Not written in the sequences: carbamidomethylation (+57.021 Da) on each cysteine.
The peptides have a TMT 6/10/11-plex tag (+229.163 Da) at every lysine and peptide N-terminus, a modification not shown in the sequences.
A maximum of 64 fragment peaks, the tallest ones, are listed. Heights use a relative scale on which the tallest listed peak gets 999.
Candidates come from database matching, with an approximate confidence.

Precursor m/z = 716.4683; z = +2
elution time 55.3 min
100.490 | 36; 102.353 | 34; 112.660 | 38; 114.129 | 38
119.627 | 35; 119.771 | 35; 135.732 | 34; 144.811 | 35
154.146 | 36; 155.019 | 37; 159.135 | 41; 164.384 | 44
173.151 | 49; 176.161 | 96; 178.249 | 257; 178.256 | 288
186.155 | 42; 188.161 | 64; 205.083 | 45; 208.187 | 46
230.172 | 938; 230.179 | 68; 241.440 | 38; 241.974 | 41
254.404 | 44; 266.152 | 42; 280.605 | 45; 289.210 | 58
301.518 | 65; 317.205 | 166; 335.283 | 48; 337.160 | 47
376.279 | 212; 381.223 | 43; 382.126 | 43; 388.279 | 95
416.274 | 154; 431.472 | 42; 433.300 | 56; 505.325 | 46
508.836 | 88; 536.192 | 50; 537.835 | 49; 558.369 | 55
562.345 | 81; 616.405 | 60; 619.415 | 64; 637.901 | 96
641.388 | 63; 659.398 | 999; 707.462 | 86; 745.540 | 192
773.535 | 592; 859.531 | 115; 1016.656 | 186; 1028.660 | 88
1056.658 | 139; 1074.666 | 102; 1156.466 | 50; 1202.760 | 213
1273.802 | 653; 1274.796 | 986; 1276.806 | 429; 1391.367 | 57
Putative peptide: SVKPGEK
Reliability: secure, 98%
Modified residues: only the fixed ones
Precursor error: +10.8 ppm
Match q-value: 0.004
Protein match: Citrate lyase alpha chain (Dhaf_4206, B8FTX1)
Location: 45-51
Organism: Desulfitobacterium hafniense
Matched peaks:
cleaved tag	230.172
a1+	289.210
b1+	317.205
y1+	376.279
a2+	388.279
b2+	416.274
y2+	505.325
y5++	508.836
y6++	558.369
y3+	562.345
y4-H2O+	641.388
y4+	659.398
prec-H2O++	707.462
a3+	745.540
b3+	773.535
y5+	1016.656
a6+	1028.660
b6+	1056.658

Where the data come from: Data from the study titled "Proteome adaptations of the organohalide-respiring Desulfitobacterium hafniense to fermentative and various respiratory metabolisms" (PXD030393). Species of origin: Desulfitobacterium hafniense DCB-2. Sample details: strain: DCB-2; material: cells; extract: OFF-Gel peptide fraction; fraction: 11. For digestion, trypsin was used. The mass spectrometer used was Orbitrap Fusion Lumos, with HCD as the fragmentation method.